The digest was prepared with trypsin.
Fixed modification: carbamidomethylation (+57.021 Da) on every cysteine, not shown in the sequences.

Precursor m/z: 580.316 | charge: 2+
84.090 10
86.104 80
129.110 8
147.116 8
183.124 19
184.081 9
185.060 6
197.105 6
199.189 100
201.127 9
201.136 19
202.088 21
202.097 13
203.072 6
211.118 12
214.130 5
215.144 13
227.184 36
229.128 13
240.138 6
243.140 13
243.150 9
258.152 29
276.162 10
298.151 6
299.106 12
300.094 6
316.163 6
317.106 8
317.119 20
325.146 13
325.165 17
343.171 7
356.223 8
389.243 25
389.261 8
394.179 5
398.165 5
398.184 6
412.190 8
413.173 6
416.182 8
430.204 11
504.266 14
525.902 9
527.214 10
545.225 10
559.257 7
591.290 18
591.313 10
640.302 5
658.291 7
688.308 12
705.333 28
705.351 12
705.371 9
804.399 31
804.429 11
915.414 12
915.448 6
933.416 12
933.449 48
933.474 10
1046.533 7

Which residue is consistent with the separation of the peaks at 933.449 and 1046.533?
The separation is 113.084, consistent with leucine or isoleucine (L/I) at residue mass 113.084.

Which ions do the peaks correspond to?
933.449 y8, 804.399 y7, 705.333 y6, 389.243 y3, 591.290 y5, 504.266 y4, 688.308 y6-NH3, 356.223 b3, 317.106 internal NSD, 1046.533 y9, 915.448 y8-H2O

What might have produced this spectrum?
  LLEVNSDLEK: high

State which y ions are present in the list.
y3, y4, y5, y6, y7, y8 and y9.

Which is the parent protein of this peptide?
2,3,4,5-tetrahydropyridine-2,6-carboxylate N-succinyltransferase (HG562_03765, A0AAE7PNK0, Helicobacter pylori), residues 348 to 357 (other genes whose proteins hold it: 1).

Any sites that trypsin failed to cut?
There are none.